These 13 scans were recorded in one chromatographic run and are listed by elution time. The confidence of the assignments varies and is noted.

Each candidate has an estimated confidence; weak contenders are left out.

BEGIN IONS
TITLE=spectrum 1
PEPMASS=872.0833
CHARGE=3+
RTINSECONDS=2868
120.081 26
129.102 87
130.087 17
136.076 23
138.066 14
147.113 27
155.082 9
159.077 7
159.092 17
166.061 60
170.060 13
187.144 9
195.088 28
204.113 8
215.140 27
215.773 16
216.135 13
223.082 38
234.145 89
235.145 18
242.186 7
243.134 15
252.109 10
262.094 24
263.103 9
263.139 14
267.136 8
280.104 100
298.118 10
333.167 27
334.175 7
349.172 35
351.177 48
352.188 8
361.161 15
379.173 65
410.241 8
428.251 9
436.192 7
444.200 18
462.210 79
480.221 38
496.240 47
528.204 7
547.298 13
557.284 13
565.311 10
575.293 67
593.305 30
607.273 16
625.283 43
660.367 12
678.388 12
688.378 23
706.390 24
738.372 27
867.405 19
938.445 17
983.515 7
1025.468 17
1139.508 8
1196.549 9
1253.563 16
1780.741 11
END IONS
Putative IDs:
1) (fo)-HGGVTLIKGPSGNDGGNSAEIEFDSK, probability 90%
Annotated peaks:
- 120.081: immonium F
- 129.102: y1-H2O
- 130.087: y1-NH3
- 138.066: a1
- 147.113: y1
- 155.082: GP internal
- 159.077: SA internal
- 166.061: b1
- 187.144: TL-CO internal
- 195.088: a2
- 215.140: TL internal
- 216.135: y2-H2O
- 223.082: b2
- 234.145: y2
- 242.186: IK internal
- 243.134: EI internal
- 252.109: a3
- 262.094: b3-H2O
- 263.103: FD internal
- 280.104: b3
- 349.172: y3
- 351.177: a4
- 361.161: b4-H2O
- 379.173: b4
- 462.210: b5-H2O
- 480.221: b5
- 496.240: y4
- 528.204: PSGNDG internal
- 565.311: a6
- 575.293: b6-H2O
- 593.305: b6
- 607.273: y5-H2O
- 625.283: y5
- 688.378: b7-H2O
- 706.390: b7
- 738.372: y6
- 867.405: y7
- 938.445: y8
- 1196.549: y11
- 1253.563: y12

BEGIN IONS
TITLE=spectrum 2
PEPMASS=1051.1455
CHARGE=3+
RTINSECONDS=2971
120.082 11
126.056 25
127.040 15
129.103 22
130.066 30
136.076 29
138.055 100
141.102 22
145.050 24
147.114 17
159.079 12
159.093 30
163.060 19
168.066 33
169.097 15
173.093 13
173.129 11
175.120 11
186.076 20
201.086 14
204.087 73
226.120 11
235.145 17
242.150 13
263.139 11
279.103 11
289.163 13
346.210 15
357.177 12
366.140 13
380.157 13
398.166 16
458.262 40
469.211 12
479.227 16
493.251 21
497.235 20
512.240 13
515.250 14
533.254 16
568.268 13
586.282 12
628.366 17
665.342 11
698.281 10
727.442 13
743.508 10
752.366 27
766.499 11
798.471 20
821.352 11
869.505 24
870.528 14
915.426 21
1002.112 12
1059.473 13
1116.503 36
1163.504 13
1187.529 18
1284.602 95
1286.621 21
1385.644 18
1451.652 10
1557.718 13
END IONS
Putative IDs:
1) SASSTVAPSSSSGGSSAWTATPAGGSYSTAGFGGR, probability 90%
Annotated peaks:
- 120.082: immonium F
- 136.076: immonium Y
- 159.079: b2
- 159.093: immonium W
- 175.120: y1
- 226.120: PAG internal
- 289.163: y3
- 493.251: y5
- 515.250: b6-H2O
- 533.254: b6
- 586.282: b7-H2O
- 665.342: y7
- 752.366: y8
- 915.426: y9
- 1059.473: y11
- 1116.503: y12
- 1163.504: b14
- 1187.529: y13
- 1284.602: y14
- 1385.644: y15
- 1557.718: y17

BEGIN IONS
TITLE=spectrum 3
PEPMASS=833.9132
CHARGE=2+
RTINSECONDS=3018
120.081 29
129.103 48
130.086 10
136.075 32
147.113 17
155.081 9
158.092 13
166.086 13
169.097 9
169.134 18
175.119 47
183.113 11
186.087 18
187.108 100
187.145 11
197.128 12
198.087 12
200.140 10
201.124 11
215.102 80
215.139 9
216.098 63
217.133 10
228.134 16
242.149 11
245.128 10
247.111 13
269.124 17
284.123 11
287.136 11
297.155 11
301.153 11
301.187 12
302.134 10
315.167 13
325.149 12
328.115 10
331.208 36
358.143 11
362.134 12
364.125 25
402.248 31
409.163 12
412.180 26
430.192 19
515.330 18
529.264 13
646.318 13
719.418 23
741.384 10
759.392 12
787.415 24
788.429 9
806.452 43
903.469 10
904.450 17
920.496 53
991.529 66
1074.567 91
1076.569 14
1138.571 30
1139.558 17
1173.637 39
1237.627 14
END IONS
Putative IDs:
1) DVSQVM(ox)ANSGFLAGVR, probability 99%
Annotated peaks:
- 120.081: immonium F
- 158.092: y1-NH3
- 175.119: y1
- 186.087: AN internal
- 187.108: a2
- 198.087: SQ-H2O internal
- 200.140: QV-CO internal
- 215.102: b2
- 216.098: SQ internal
- 228.134: QV internal
- 242.149: LAG internal
- 247.111: VM(ox) internal
- 284.123: b3-H2O
- 297.155: VSQ-H2O internal
- 302.134: b3
- 315.167: VSQ internal
- 331.208: y3
- 402.248: y4
- 412.180: b4-H2O
- 430.192: b4
- 515.330: y5
- 529.264: b5
- 719.418: y7
- 806.452: y8
- 903.469: y9-NH3
- 920.496: y9
- 991.529: y10
- 1074.567: y11-CH4SO
- 1138.571: y11
- 1173.637: y12-CH4SO
- 1237.627: y12

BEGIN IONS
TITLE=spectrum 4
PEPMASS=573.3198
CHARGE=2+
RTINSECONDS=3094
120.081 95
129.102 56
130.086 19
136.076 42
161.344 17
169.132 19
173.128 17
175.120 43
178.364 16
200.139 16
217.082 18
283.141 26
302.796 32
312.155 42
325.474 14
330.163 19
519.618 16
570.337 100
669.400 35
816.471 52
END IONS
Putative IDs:
1) DTIFVPANIR, probability 99%
Annotated peaks:
- 120.081: immonium F
- 175.120: y1
- 217.082: b2
- 283.141: PAN internal
- 312.155: b3-H2O
- 330.163: b3
- 570.337: y5
- 669.400: y6
- 816.471: y7

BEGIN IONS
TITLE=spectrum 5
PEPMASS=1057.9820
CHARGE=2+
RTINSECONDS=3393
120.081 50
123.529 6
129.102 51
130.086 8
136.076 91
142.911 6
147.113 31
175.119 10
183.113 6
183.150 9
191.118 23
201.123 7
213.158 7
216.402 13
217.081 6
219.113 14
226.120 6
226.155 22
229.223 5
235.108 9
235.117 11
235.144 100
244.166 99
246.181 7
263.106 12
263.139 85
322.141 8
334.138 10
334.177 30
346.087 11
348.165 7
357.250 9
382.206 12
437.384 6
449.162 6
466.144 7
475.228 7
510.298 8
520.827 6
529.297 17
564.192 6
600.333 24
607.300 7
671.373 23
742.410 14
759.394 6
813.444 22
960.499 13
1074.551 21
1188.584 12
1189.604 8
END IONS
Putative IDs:
1) YVAFDDDTNGGFAAAAGS(fo)IPK, probability 90%
Annotated peaks:
- 120.081: immonium F
- 129.102: y1-H2O
- 130.086: y1-NH3
- 136.076: immonium Y
- 147.113: y1
- 191.118: AF-CO internal
- 217.081: DT internal
- 219.113: AF internal
- 226.155: y2-H2O
- 235.144: a2
- 244.166: y2
- 263.139: b2
- 334.138: AFD internal
- 334.177: b3
- 346.087: DDD internal
- 357.250: y3
- 529.297: y5
- 600.333: y6
- 671.373: y7
- 742.410: y8
- 813.444: y9
- 1074.551: y12

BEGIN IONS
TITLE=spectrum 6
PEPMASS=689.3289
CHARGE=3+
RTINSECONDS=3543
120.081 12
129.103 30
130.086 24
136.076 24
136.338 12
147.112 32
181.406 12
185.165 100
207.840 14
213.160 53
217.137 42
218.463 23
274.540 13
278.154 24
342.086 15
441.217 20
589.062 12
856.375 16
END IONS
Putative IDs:
1) LVMLSDWDHLTGQEYMK, probability 90%
Annotated peaks:
- 129.103: y1-H2O
- 130.086: y1-NH3
- 136.076: immonium Y
- 147.112: y1
- 185.165: a2
- 213.160: b2
- 278.154: y2
- 441.217: y3
- 856.375: y7

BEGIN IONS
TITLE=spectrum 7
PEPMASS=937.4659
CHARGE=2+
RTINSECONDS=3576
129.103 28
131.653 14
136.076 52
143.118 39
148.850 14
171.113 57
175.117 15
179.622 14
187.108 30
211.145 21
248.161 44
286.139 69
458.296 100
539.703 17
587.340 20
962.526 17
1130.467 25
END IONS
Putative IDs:
1) GLDVSYYNFDIEPLTK, probability 90%
Annotated peaks:
- 129.103: y1-H2O
- 136.076: immonium Y
- 143.118: a2
- 171.113: b2
- 187.108: VS internal
- 211.145: PL internal
- 248.161: y2
- 286.139: b3
- 458.296: y4
- 587.340: y5
- 962.526: y8

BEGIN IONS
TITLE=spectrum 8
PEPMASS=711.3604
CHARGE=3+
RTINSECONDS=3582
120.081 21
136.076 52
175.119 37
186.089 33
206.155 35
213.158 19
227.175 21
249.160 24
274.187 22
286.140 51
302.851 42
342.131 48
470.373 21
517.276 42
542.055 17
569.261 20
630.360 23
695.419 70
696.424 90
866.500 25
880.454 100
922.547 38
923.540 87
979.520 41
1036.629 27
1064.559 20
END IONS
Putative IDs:
1) ANAGIGTNPDEIVSYINEVR, probability 90%
Annotated peaks:
- 136.076: immonium Y
- 175.119: y1
- 186.089: b2
- 274.187: y2
- 342.131: PDE internal
- 517.276: y4
- 630.360: y5
- 880.454: y7
- 979.520: y8

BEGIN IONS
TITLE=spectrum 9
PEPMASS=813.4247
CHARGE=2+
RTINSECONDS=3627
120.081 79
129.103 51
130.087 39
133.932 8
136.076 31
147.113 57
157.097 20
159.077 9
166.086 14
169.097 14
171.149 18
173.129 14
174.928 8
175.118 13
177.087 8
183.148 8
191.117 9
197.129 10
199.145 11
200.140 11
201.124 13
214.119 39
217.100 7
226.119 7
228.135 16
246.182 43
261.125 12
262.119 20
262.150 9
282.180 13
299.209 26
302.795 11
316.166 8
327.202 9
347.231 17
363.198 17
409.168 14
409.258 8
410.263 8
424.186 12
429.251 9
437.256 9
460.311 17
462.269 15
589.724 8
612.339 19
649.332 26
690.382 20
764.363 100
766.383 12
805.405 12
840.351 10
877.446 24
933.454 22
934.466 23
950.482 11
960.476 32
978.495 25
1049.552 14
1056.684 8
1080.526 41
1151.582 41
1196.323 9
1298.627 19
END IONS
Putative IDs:
1) VGGLFAFQDEVVTSR via the M+1 peak, probability 99%
Annotated peaks:
- 120.081: immonium F
- 129.103: a2
- 157.097: b2
- 175.118: y1
- 214.119: b3
- 228.135: GGL internal
- 262.150: y2
- 299.209: a4
- 327.202: b4
- 363.198: y3
- 462.269: y4
- 690.382: y6
- 805.405: y7
- 933.454: y8
- 1080.526: y9
- 1151.582: y10
- 1298.627: y11

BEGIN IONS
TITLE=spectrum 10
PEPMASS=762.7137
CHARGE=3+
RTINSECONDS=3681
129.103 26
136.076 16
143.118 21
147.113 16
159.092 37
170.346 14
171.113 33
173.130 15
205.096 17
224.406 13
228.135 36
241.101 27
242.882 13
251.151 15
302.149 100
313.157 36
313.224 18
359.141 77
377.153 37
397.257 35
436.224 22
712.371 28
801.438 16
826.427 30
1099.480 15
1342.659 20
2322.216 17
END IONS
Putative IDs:
1) LGGIM(ox)AWSLGEDTLNWEHLK, probability 90%
Annotated peaks:
- 129.103: y1-H2O
- 143.118: a2
- 147.113: y1
- 159.092: immonium W
- 171.113: b2
- 228.135: b3
- 397.257: y3
- 712.371: y5
- 826.427: y6

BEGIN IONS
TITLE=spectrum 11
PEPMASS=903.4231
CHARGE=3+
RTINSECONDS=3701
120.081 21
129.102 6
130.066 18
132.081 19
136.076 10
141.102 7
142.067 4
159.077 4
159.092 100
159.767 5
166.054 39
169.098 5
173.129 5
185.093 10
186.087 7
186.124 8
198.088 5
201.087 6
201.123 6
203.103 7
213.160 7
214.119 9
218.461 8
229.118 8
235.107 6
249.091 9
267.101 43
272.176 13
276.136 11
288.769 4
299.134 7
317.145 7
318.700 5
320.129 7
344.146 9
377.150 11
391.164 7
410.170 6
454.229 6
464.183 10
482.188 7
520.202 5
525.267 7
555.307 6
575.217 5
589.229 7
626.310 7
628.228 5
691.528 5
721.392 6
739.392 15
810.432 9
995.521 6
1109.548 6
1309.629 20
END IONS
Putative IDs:
1) APSPTATLAGQNAEWIVEDFQSGATM(ox), probability 90%
Annotated peaks:
- 120.081: immonium F
- 141.102: a2
- 159.092: immonium W
- 166.054: y1
- 169.098: b2
- 185.093: PS internal
- 186.087: GQ internal
- 201.087: AE internal
- 201.123: VE-CO internal
- 203.103: y2-CH4SO
- 213.160: IV internal
- 229.118: VE internal
- 249.091: y2-H2O
- 267.101: y2
- 276.136: FQ internal
- 317.145: SGAT internal
- 320.129: y3-H2O
- 344.146: VED internal
- 377.150: y4-H2O
- 454.229: b5
- 464.183: y5-H2O
- 482.188: y5
- 520.202: EDFQ internal
- 525.267: b6
- 626.310: b7
- 721.392: b8-H2O
- 739.392: b8
- 810.432: b9
- 995.521: b11
- 1109.548: b12
- 1309.629: b14

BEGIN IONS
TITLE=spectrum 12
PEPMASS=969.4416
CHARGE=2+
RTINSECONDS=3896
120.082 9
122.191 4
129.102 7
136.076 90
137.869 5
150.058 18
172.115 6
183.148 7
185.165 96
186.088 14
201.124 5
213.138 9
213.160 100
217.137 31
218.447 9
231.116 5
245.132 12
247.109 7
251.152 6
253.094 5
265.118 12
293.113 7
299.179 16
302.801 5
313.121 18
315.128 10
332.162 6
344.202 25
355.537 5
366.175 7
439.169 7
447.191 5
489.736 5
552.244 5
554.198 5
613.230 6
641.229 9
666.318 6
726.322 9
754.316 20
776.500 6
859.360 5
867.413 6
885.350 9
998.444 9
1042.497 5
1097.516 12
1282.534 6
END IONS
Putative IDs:
1) LVMLSDWDHLTGQEYM, probability 70%
Annotated peaks:
- 136.076: immonium Y
- 150.058: y1
- 185.165: a2
- 186.088: GQ internal
- 201.124: LS internal
- 213.160: b2
- 217.137: ML-CO internal
- 231.116: VM internal
- 245.132: ML internal
- 251.152: HL internal
- 253.094: DH internal
- 265.118: EY-CO internal
- 293.113: EY internal
- 313.121: y2
- 315.128: GQE internal
- 332.162: MLS internal
- 344.202: b3
- 366.175: DHL internal
- 447.191: MLSD internal
- 554.198: DWDH internal
- 1097.516: b9

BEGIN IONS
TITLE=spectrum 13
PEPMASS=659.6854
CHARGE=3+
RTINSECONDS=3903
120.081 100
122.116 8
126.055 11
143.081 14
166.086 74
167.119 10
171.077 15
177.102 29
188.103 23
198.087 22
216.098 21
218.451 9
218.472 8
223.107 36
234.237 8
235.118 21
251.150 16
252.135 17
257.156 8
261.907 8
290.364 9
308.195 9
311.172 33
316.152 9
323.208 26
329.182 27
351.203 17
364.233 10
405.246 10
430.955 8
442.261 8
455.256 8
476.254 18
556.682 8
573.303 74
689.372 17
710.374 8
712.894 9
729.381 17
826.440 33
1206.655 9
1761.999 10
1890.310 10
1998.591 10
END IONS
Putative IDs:
1) NTIIHPPPIFHHPPGVGF, probability 90%
Annotated peaks:
- 120.081: immonium F
- 166.086: y1
- 188.103: a2
- 198.087: b2-H2O
- 216.098: b2
- 223.107: y2
- 235.118: HP internal
- 251.150: IH internal
- 252.135: PPG internal
- 308.195: PPI internal
- 311.172: b3-H2O
- 329.182: b3
- 351.203: PPGV internal
- 364.233: IIH internal
- 405.246: PPPI internal
- 442.261: b4
- 476.254: y5
- 573.303: y6
- 689.372: PPPIFH internal
- 729.381: PPIFHH internal

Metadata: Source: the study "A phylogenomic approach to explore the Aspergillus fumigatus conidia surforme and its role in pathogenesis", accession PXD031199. Trypsin shaving of 1e9 conidia for 5 min at 37 C, filtered, acidified, dried; nanoLC (C18, 90 min gradient) on Q Exactive HF, Top15 DDA, positive mode. Experimental condition: material: conidial surface peptides (trypsin shaving); medium: potato dextrose agar. Proteolytic enzyme: trypsin. Mass spectrometer used: Q Exactive HF.